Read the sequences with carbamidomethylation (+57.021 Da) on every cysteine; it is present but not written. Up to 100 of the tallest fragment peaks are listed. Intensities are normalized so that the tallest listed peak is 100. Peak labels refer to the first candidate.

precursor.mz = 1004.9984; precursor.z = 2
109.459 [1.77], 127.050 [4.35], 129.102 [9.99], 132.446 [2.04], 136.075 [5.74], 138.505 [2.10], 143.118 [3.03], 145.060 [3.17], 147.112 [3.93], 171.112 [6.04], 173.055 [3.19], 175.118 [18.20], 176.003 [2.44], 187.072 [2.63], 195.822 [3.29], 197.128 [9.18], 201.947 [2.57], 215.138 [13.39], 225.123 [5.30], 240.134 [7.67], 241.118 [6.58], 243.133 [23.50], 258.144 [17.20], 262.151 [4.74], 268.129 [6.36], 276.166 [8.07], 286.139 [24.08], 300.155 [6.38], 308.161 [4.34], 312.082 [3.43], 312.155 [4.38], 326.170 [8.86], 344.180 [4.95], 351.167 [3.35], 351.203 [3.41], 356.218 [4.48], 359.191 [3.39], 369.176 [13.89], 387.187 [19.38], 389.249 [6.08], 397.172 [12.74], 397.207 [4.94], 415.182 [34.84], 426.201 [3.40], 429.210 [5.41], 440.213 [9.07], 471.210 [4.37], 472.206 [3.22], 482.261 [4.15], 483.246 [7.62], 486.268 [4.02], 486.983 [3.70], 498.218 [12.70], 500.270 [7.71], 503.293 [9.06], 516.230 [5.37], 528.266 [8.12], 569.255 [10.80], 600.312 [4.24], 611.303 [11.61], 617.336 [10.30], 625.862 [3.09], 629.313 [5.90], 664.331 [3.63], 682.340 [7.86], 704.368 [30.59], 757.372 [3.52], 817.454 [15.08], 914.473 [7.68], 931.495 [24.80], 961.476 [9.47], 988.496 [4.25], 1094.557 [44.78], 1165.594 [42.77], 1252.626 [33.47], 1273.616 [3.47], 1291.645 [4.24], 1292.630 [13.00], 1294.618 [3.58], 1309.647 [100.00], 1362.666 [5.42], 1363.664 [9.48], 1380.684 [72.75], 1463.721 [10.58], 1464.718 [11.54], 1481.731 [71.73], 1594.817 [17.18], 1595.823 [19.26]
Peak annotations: 136.075 = imm. Y, 143.118 = int GL-28, 145.060 = a2, 171.112 = int GL, 173.055 = b2, 175.118 = y1, 197.128 = int LT-18, 215.138 = int LT, 225.123 = int LE-18, 243.133 = int LE, 258.144 = a3, 268.129 = b3-18, 276.166 = y2, 286.139 = b3, 300.155 = int GLE, 326.170 = int ELT-18, 344.180 = int ELT, 356.218 = int LEL, 387.187 = a4, 389.249 = y3, 397.172 = b4-18, 415.182 = b4, 429.210 = int NLSN, 486.268 = y4-17, 500.270 = a5, 503.293 = y4, 528.266 = b5, 600.312 = y5-17, 611.303 = b6-18, 617.336 = y5, 629.313 = b6, 682.340 = b7-18, 704.368 = y6, 757.372 = b8, 817.454 = y7, 914.473 = y8-17, 931.495 = y8, 1094.557 = y9, 1165.594 = y10, 1252.626 = y11, 1291.645 = y12-18, 1292.630 = y12-17, 1309.647 = y12, 1362.666 = y13-18, 1363.664 = y13-17, 1380.684 = y13, 1463.721 = y14-18, 1464.718 = y14-17, 1481.731 = y14, 1594.817 = y15, 1595.823 = y15 M+1
Match: N(deam)GLELTAGSAYNLSNNLTR
Confidence: 98%
Elemental formula: C84H137N25O32; Theoretical neutral mass: 2007.9861 Da; Mass error: -1.9 ppm; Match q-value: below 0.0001; Precursor neutral mass: 2007.982 Da; Order not shown by the fragments: N1-G2

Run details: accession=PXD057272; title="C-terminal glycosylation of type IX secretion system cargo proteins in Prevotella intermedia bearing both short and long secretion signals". Organism: Prevotella intermedia ATCC 25611 = DSM 20706. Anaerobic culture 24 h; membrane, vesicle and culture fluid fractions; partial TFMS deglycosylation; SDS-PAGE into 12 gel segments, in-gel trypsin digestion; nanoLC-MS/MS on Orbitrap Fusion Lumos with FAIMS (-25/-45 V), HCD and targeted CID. Conditions of this sample: strain: ATCC 25611; medium: brain-heart infusion and tryptic soy broth with hemin, vitamin K and cysteine; time: 24 h growth. Protease: trypsin. MS/MS acquired on Orbitrap Fusion Lumos.